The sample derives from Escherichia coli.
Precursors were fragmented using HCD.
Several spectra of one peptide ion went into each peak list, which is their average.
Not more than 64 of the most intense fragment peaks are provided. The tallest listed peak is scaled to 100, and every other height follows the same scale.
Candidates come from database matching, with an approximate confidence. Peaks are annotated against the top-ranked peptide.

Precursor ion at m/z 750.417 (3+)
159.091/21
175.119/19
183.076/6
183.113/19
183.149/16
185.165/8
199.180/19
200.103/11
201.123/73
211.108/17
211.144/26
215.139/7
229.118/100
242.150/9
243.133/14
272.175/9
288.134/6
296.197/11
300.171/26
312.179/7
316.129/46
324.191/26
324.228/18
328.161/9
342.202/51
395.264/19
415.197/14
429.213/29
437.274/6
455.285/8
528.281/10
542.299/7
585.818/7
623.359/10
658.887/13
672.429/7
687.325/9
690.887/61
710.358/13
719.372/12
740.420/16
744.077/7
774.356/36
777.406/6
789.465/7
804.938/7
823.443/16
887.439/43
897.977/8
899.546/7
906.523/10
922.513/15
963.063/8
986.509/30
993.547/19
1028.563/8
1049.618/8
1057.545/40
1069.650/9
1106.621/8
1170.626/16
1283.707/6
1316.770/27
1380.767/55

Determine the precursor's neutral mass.
Taking the proton mass 1.00728 off the m/z and then multiplying by 3 gives 2248.229 Da.

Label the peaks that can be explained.
y1 +R = 175.119, y2 +H = 312.179, y5 +EM[+15.9949]V = 687.325, y6 +S = 774.356, y7 +I = 887.439, y8 +V = 986.509, y9 +A = 1057.545, y10 +L = 1170.626, y10^2+ = 585.818, y11 +L = 1283.707, y12 +P = 1380.767, y12^2+ = 690.887, y13^2+ +V = 740.420, y14^2+ +E = 804.938, y15^2+ +W = 897.977, b2 +EV = 229.118, b3 +I = 342.202, b4 +L = 455.285, y6-CH4SO = 710.358, y7-CH4SO = 823.443, y8-CH4SO = 922.513, y9-CH4SO = 993.547, y10-CH4SO = 1106.621, y12-CH4SO = 1316.770, y12-CH4SO^2+ = 658.887, b2-H2O = 211.108, b3-H2O = 324.191, b4-H2O = 437.274, b5-H2O = 623.359, a2 = 201.123, PL-CO internal = 183.149, PL internal = 211.144, LW-CO internal = 272.175, WE-CO internal = 288.134, LW internal = 300.171, WE internal = 316.129, PLL internal = 324.228, PLLA internal = 395.264, WEV internal = 415.197, LWE internal = 429.213, LWEV internal = 528.281, ILWE internal = 542.299, imm. W = 159.091

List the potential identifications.
EVILWEVPLLAVISEM[+15.9949]VHR (confident, 99%)

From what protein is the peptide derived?
Nicotinate phosphoribosyltransferase (pncB, P18133), residues 117 to 135.

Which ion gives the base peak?
Assignment for m/z 229.118: b2, i.e. the first 2 residues (EV), charge 1+.

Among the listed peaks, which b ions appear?
b2, b3 and b4.